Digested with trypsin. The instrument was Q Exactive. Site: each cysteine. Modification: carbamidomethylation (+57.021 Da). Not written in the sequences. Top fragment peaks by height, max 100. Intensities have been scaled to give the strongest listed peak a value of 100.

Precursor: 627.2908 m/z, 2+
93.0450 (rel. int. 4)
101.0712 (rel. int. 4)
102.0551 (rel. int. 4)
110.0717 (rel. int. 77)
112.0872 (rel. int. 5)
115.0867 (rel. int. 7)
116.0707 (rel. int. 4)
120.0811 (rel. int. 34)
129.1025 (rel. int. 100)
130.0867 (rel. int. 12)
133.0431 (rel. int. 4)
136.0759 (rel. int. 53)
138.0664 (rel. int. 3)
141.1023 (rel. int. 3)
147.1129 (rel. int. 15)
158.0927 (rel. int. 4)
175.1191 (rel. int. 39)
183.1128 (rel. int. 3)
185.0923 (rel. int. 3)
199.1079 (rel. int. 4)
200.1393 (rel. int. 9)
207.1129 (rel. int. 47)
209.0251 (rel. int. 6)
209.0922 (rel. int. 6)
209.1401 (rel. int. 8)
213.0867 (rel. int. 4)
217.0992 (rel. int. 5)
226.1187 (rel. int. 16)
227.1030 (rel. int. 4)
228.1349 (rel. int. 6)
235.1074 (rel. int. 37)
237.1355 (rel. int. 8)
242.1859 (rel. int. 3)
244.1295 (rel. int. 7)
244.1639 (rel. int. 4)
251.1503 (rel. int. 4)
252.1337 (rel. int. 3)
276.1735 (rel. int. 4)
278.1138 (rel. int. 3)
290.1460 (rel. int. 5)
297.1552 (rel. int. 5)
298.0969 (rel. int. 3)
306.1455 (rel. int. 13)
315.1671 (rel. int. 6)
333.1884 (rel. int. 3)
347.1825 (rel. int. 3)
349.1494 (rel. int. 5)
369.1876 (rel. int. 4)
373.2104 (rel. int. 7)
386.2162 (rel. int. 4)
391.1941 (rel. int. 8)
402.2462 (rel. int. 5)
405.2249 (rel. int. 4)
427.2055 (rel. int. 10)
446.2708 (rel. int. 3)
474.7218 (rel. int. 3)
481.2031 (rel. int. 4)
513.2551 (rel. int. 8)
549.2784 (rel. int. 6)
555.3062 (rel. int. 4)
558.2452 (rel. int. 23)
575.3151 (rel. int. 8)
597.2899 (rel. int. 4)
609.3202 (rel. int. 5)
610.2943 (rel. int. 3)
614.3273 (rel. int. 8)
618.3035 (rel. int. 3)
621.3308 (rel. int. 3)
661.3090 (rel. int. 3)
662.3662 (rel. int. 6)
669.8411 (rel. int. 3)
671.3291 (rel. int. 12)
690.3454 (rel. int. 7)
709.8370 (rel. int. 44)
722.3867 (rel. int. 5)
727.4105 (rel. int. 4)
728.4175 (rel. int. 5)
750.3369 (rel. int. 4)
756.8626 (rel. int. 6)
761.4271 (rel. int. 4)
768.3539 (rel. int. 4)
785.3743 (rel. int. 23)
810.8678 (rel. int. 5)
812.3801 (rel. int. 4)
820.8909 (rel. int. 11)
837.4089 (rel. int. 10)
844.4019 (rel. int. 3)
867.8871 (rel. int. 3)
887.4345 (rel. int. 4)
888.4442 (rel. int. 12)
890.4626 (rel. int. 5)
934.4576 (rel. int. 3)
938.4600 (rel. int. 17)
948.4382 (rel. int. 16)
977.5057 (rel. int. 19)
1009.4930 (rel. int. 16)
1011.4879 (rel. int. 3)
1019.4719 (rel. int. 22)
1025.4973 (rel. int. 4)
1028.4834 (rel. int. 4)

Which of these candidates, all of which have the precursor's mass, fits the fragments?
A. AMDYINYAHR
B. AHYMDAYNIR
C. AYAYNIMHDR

Candidate C, AYAYNIMHDR.

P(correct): 99%
Peak annotations:
ion	m/z
imm(H)	110.07
imm(R-17)	112.09
imm(Y)	136.08
y1-17	158.09
y1	175.12
a2	207.11
b2-18	217.10
b2	235.11
y2	290.15
b3	306.15
internal-AYN	349.15
y3	427.21
y7(2+)	474.72
y4	558.25
y5	671.33
y6	785.37
y7	948.44
y8	1019.47
Apparently also in the isolation window: DKATFDEIASR (2+), giving b2 244.13, b3 315.17, y3 333.19, y4 446.27, y5 575.32, y6 690.35, y7 837.41, y8 938.46, y9 1009.49